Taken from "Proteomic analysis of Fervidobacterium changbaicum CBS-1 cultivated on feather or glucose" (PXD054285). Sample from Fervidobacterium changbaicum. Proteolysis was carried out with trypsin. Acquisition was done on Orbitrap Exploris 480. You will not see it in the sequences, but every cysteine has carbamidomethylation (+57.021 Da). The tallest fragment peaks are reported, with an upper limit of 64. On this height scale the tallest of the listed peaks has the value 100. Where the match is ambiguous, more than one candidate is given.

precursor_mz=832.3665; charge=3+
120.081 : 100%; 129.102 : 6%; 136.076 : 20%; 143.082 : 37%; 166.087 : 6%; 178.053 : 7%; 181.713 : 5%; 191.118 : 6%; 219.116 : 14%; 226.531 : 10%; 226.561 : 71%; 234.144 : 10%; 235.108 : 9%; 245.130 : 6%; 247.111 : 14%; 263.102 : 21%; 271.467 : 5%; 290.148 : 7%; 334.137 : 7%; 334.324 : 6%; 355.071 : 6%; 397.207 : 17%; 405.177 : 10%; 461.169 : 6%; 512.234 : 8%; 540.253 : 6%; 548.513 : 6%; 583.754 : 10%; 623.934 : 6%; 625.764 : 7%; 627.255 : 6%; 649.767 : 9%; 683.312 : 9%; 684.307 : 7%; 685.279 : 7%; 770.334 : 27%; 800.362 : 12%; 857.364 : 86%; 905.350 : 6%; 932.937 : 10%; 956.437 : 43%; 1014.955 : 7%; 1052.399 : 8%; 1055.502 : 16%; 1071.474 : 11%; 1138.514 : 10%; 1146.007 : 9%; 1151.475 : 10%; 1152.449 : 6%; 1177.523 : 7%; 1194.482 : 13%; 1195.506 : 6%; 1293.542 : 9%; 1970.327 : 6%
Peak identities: y2 +SK 234.144, y3 +Y 397.207, y4 +D 512.234, y6 +GN 683.312, y7 +S 770.334, y8 +S 857.364, y9 +V 956.437, y10 +V 1055.502, b2 +AA 143.082, b3 +F 290.148, b4 +D 405.177, b11 1194.482, b12 +V 1293.542, y1-18 129.102, int. VM[Oxidation]-28 219.116, int. YA 235.108, int. VM[Oxidation] 247.111, int. FD 263.102, immonium F 120.081, immonium Y 136.076
Rank 1: AAFDYAM[Oxidation]DHGVVM[Oxidation]VVSSGNDYSK, high
Modified residues: oxidation on M7 and oxidation on M13
Elemental formula: C107H159N27O38S2
Precursor error: -0.2 ppm
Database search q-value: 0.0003
Source protein: Peptidase S8 (CBS1_04240, A0ABX5QRB4)
Position in protein: 302-324
Precursor neutral mass: 2494.078 Da
Stretches of unproven order: Y5-V11, G18-N19, S22-K23